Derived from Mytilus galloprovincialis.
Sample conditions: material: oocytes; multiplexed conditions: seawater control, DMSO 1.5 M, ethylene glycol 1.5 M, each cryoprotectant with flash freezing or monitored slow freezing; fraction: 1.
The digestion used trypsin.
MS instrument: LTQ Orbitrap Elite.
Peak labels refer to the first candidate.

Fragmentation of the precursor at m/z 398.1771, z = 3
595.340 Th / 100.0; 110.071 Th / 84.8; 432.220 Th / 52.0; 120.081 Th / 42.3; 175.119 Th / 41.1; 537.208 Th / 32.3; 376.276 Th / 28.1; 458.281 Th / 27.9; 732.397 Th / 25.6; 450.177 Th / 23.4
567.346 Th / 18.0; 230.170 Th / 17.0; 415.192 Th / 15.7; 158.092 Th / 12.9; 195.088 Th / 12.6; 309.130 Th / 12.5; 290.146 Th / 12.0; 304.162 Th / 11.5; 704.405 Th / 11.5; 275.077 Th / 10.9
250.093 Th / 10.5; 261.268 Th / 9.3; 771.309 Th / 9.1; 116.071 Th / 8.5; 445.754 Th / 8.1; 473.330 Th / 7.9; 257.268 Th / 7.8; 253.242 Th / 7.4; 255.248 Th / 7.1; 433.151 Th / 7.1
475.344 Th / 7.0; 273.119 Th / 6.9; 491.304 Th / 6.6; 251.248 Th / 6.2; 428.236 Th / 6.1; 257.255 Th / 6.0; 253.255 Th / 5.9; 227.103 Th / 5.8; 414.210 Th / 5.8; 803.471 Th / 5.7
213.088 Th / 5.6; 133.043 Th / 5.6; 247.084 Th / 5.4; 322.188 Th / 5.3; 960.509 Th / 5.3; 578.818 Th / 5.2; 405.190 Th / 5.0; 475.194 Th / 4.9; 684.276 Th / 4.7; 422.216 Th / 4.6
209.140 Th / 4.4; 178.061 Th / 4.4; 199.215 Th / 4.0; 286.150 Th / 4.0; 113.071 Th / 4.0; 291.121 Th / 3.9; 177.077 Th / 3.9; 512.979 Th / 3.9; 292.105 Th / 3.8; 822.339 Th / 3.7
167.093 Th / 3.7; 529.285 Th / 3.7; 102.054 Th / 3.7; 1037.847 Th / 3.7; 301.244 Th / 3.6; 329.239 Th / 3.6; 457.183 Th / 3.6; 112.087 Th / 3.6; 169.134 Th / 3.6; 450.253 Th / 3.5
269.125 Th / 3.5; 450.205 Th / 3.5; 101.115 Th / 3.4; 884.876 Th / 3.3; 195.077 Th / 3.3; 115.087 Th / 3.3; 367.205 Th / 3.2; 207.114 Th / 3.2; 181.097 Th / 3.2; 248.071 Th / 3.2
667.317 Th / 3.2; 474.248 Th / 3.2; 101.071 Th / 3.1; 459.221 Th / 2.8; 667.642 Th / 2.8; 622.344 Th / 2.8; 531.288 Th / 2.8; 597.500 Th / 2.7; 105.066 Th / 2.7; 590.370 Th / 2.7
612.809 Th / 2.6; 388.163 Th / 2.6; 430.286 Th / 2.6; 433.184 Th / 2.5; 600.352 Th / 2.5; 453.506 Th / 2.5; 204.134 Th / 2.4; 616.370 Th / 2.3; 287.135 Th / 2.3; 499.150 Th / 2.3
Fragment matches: 110.071 (Imm-H) | 112.087 (Imm-R-17) | 120.081 (Imm-F) | 133.043 (Imm-C(cam)) | 158.092 (y1-17) | 175.119 (y1) | 273.119 (y2-17) | 290.146 (y2) | 291.121 (b3-18) | 292.105 (b3-17) | 309.130 (b3) | 405.190 (b4-17) | 422.216 (b4) | 433.151 (y3-17) | 450.177 (y3) | 537.208 (y4) | 684.276 (y5) | 771.309 (y6)
Best match: NGHISFSC(cam)DR 0.99
Chemical formula: C48H73N17O17S | Precursor error: +0.3 ppm | Matched intensity: 33% | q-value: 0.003 | Stretches of unproven order: N1-H3